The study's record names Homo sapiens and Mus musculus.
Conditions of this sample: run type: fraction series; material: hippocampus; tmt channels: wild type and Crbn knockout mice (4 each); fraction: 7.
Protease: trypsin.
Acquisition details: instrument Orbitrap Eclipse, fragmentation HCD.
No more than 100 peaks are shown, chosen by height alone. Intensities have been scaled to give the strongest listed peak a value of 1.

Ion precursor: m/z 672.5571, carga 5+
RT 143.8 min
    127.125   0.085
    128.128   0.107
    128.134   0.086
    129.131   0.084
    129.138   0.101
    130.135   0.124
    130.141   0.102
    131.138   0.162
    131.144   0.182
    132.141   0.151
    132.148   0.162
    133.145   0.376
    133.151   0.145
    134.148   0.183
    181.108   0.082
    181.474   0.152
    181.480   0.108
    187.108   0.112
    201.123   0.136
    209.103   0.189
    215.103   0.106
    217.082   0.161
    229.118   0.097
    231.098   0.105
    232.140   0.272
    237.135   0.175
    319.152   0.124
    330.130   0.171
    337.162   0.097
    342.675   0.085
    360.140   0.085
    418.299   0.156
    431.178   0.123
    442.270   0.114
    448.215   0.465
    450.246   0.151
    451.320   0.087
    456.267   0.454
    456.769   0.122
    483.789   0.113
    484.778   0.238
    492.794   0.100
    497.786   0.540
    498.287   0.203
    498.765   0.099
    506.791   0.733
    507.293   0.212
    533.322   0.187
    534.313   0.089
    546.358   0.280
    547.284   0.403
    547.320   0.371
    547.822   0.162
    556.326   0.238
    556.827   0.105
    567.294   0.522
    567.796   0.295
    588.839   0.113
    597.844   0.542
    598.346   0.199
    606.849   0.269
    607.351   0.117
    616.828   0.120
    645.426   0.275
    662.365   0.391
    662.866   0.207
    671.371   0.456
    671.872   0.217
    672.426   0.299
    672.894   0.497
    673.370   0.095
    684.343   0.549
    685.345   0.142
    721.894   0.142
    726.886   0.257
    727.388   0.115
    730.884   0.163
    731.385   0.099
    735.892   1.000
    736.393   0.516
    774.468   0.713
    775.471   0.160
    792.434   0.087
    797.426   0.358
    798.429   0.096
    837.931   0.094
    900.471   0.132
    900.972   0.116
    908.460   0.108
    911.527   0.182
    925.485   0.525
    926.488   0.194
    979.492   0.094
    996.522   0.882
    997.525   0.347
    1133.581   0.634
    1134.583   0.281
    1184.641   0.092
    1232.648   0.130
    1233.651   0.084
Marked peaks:
232.140	y2 +GR
448.215	y4 +SE
547.284	y5 +V
684.343	y6 +H
342.675	y6^2
797.426	y7 +I
925.485	y8 +Q
996.522	y9 +A
498.765	y9^2
1133.581	y10 +H
567.294	y10^2
1232.648	y11 +V
616.828	y11^2
730.884	y13^2 +DL
837.931	y15^2 +DV
418.299	b1 +(tmtpro)-L
546.358	b2 +Q
645.426	b3 +V
774.468	b4 +E
911.527	b5 +H
456.267	b5^2
506.791	b6^2 +T
556.326	b7^2 +V
606.849	b8^2 +T
735.892	b10^2 +EE
792.434	b11^2 +I
900.471	b13^2 +TD
908.460	y8-NH3
979.492	y9-NH3
497.786	b6-H2O^2
547.320	b7-H2O^2
597.844	b8-H2O^2
662.365	b9-H2O^2
726.886	b10-H2O^2
181.108	internal HA-CO
187.108	internal VS
201.123	internal TV
209.103	internal HA
215.103	internal DV
217.082	internal TD
229.118	internal VE
231.098	internal TE
237.135	internal VH
330.130	internal DVD
337.162	internal HAQ
360.140	internal TEE
431.178	internal TDVD
450.246	internal HAQI
127.125	tag reporter
128.128	tag reporter
128.134	tag reporter
129.131	tag reporter
129.138	tag reporter
130.135	tag reporter
130.141	tag reporter
131.138	tag reporter
131.144	tag reporter
132.141	tag reporter
132.148	tag reporter
133.145	tag reporter
133.151	tag reporter
134.148	tag reporter
456.769	b5^2 isotope
498.287	b6-H2O^2 isotope
507.293	b6^2 isotope
547.822	b7-H2O^2 isotope
556.827	b7^2 isotope
567.796	y10^2 isotope
598.346	b8-H2O^2 isotope
607.351	b8^2 isotope
662.866	b9-H2O^2 isotope
685.345	y6 isotope
727.388	b10-H2O^2 isotope
731.385	y13^2 isotope
736.393	b10^2 isotope
775.471	b4 isotope
798.429	y7 isotope
900.972	b13^2 isotope
926.488	y8 isotope
997.525	y9 isotope
1134.583	y10 isotope
1233.651	y11 isotope
Candidates:
* (tmtpro)-LQVEHTVTEEITDVDLVHAQIHVSEGR | confident, 99%
Calculated monoisotopic mass: 3357.7489 Da | Precursor error: +0.1 ppm | Share of listed intensity explained: 86% | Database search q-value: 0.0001 | Observed mass: 3357.749 Da